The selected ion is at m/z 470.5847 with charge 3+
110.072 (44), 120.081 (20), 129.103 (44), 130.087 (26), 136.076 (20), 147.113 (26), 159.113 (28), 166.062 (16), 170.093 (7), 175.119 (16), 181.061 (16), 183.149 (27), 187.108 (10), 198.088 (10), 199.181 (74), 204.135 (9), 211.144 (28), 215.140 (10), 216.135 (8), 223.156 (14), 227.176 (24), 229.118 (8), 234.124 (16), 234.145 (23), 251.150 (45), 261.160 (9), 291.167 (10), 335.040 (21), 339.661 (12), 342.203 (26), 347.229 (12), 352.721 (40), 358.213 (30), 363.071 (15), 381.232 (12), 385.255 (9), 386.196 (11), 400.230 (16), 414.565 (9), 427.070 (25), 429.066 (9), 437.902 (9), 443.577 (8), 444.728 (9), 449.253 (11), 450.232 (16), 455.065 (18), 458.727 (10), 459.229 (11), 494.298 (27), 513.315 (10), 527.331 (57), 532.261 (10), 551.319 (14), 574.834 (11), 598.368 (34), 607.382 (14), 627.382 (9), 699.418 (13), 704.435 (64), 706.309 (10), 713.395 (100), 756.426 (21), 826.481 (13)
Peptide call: NM[Oxidation]H[Carbamidomethyl]LHPLFLSK
ID confidence: long shot
Alternatives: NM[Oxidation]HLH[Carbamidomethyl]PLFLSK - long shot
Too few site-determining ions to place the modification firmly.
Observed mass: 1408.732 Da
Peaks accounted for (first sequence):
110.072,immonium H
120.081,immonium F
129.103,y1-H2O+
130.087,y1-NH3+
147.113,y1+
198.088,b2-CH4SO+
216.135,y2-H2O+
234.145,y2+
347.229,y3+
352.721,y6++
358.213,internal PLF
449.253,prec-CH4SO+++
458.727,b7++
459.229,b7++ iso1
494.298,y4+
532.261,b8++
574.834,y9++
607.382,y5+
704.435,y6+
706.309,b5+

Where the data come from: Origin (species): Saccharomyces cerevisiae. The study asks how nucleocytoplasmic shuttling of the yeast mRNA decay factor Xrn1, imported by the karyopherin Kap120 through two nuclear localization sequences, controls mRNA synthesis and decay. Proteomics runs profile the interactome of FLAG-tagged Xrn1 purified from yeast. Sample details: treatment: anti-FLAG pull-down (bait Xrn1-FLAG); extract: SDS-PAGE in-gel tryptic digest. Protease for the digest: trypsin. Spectra were acquired by HCD fragmentation; the instrument was Q Exactive.